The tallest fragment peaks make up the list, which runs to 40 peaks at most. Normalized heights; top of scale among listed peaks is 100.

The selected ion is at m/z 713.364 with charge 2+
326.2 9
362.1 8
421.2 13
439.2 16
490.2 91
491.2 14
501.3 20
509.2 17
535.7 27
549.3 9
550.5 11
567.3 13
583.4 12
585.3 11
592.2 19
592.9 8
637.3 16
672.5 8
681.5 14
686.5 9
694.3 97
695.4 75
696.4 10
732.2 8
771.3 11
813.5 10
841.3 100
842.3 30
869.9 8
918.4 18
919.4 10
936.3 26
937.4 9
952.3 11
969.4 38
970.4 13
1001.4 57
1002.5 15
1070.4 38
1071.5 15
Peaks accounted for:
| m/z | ion |
|---|---|
| 841.3 | y7+ |
| 694.3 | y6+ |
| 490.2 | y4+ |
| 969.4 | y8+ |
| 1070.4 | y9+ |
| 842.3 | y7+ isotope |
| 535.7 | y9++ |
| 936.3 | b8+ |
| 592.2 | y10++ |
| 918.4 | b8-H2O+ |
| 637.3 | y5+ |
| 439.2 | b4-H2O+ |
| 1071.5 | y9+ isotope |
| 491.2 | y4+ isotope |
| 421.2 | y7++ |
| 970.4 | y8+ isotope |
| 567.3 | b5-H2O+ |
| 585.3 | b5+ |
| 771.3 | b7-H2O+ |
| 937.4 | b8+ isotope |
| 732.2 | b6+ |
Putative peptide: ELLTQFGM(ox)PFAR
Match confidence: very high, 99%
Other contenders: none
Calculated monoisotopic mass: 1424.7122 Da
Matched intensity: 66%
Cleavages seen: 7 of 11
Observed mass: 1424.713 Da
Stretches of unproven order: E1-L2, P9-R12

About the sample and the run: Proteolysis: trypsin. Recorded with CID fragmentation (instrument: LTQ Orbitrap Velos). MS2 resolution: low (0.5 m/z tolerance).